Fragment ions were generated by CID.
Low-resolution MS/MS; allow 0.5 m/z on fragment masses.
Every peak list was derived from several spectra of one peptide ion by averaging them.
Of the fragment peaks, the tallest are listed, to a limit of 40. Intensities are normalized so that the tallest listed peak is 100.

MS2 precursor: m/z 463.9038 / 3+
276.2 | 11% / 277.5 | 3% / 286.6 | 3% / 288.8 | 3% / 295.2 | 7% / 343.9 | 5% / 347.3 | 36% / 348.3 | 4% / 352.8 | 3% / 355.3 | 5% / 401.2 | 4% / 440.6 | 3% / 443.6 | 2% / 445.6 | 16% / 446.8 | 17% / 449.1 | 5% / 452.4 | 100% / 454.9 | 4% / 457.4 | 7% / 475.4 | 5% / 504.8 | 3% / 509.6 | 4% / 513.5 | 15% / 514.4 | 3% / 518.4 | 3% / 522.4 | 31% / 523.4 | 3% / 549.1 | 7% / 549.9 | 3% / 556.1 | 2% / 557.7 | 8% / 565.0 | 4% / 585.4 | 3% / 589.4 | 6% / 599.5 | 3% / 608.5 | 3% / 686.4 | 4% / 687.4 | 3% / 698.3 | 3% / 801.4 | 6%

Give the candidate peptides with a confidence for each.
1. KILDDTDNQATR [secure, 99%]

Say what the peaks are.
  276.2 y2
  347.3 y3
  352.8 y6++
  355.3 b3
  401.2 b7++
  452.4 b4-H2O or y8-NH3++
  475.4 y4
  513.5 b9-H2O++
  518.4 y9++
  522.4 b9++
  585.4 b5
  589.4 y5
  686.4 b6
  801.4 b7

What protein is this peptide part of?
Vitellogenin-1 (VTG1, P87498), residues 1080 to 1091.

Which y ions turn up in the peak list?
y2, y3, y4, y5, y6 and y9.

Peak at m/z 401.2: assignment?
The peak at m/z 401.2 is b7++: the first 7 residues (KILDDTD), charge 2+.

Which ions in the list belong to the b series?
b3, b5, b6, b7 and b9.